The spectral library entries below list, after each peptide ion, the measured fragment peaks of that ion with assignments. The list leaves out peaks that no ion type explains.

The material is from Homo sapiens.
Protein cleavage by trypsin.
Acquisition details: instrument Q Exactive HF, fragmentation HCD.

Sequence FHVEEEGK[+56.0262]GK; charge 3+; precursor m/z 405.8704
- pico m/z 102.056, int. 945 [Imm-E]
- pico m/z 110.072, int. 230 [Imm-H]
- pico m/z 120.081, int. 172 [Imm-F]
- pico m/z 129.103, int. 270 [y1-H2O]
- pico m/z 147.112, int. 126 [y1]
- pico m/z 204.135, int. 633 [y2]
- pico m/z 285.135, int. 999 [b2]
- pico m/z 384.204, int. 657 [b3]
- pico m/z 388.256, int. 196 [y3]
- pico m/z 445.278, int. 926 [y4]
- pico m/z 513.247, int. 328 [b4]
- pico m/z 556.311, int. 247 [y5-H2O]
- pico m/z 574.321, int. 199 [y5]
- pico m/z 642.292, int. 260 [b5]
Posterior probability: 90%

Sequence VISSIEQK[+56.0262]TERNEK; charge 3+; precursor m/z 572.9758
- pico m/z 129.103, int. 190 [y1-H2O]
- pico m/z 130.087, int. 68 [y1-NH3]
- pico m/z 147.113, int. 117 [y1]
- pico m/z 173.130, int. 90 [IS-CO internal]
- pico m/z 185.165, int. 644 [a2]
- pico m/z 201.124, int. 142 [IS internal]
- pico m/z 213.160, int. 172 [b2]
- pico m/z 546.299, int. 98 [y4]
- pico m/z 600.307, int. 71 [y9-H2O(2+)]
- pico m/z 609.313, int. 100 [y9(2+)]
- pico m/z 665.853, int. 112 [y10(2+)]
- pico m/z 709.370, int. 114 [y11(2+)]
- pico m/z 743.880, int. 77 [y12-H2O(2+)]
- pico m/z 744.373, int. 86 [y12-NH3(2+)]
- pico m/z 752.886, int. 999 [y12(2+)]
- pico m/z 776.394, int. 159 [y6]
- pico m/z 809.429, int. 151 [y13(2+)]
- pico m/z 960.508, int. 144 [y7]
- pico m/z 1071.536, int. 74 [y8-NH3]
- pico m/z 1088.573, int. 121 [y8]
- pico m/z 1217.603, int. 140 [y9]
Posterior probability: 90%